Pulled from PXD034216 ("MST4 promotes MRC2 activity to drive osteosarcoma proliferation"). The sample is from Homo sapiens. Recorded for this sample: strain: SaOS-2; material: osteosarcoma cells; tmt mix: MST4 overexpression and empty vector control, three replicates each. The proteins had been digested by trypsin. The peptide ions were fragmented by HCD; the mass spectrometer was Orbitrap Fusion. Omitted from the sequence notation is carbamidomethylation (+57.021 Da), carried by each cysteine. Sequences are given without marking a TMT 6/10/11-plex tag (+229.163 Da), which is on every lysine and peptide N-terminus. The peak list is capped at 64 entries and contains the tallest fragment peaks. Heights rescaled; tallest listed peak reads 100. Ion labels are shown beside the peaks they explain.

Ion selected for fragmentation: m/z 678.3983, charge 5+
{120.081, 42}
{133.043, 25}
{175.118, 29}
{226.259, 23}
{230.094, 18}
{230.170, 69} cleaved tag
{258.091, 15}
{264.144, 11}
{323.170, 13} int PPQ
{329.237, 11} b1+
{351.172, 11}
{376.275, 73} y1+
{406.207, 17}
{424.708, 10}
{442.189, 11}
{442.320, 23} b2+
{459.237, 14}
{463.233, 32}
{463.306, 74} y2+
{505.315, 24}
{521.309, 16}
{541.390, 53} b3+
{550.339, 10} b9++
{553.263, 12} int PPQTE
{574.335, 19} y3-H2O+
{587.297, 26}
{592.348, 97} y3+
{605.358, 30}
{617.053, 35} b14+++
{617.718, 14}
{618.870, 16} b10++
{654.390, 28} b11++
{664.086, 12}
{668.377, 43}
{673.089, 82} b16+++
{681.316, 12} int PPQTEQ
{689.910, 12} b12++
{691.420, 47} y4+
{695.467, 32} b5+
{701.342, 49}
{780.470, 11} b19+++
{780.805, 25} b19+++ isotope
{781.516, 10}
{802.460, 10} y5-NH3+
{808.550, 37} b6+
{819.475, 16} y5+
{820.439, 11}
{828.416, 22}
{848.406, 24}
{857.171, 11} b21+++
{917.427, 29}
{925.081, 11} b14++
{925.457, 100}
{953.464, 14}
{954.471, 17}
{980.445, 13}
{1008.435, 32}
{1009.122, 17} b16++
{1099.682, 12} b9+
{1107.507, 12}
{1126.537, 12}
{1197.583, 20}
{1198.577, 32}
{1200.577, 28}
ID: VLVPGIPGHHAAIKPAPPQTEQVESK
Confidence: 99%
Mods: only the fixed ones
Molecular formula: C146[13C]12H258N37[15N]3O41
Theoretical neutral mass: 3386.9647 Da
Error: -2.8 ppm
Matched intensity: 51%
Cleavages seen: 17 of 25
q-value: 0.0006
Protein: WD repeat-containing protein 43 (WDR43, Q15061)
Residues: 403-428
Species: Homo sapiens